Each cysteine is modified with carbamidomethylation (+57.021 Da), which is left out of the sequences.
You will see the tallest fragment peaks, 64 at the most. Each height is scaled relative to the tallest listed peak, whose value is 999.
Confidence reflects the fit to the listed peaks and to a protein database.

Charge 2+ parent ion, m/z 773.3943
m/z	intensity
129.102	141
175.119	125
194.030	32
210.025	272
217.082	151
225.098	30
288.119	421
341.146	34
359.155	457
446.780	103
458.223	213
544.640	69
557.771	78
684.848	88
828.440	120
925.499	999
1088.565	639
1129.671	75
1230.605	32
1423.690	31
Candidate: TDAAVYPPQEVLDK
Estimated confidence: high, 90%
Error: +1.2 ppm; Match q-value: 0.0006; Order not fixed by the main ion series: T1-D2, P8-K14
Labelled peaks:
- y1-H2O, 129.10
- b2, 217.08
- b3, 288.12
- b4-H2O, 341.15
- b4, 359.16
- b5, 458.22
- y7, 828.44
- y8, 925.50
- y9, 1088.57

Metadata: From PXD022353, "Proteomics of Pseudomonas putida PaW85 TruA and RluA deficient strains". The biological material was derived from Pseudomonas putida KT2440. The sample: strain: PaW85 (KT2440 isogenic); material: whole cells; genotype: truA deletion; medium: M9 glucose + casamino acids; time: mid-log phase. Proteolytic enzyme: trypsin. Instrument | LTQ Orbitrap XL.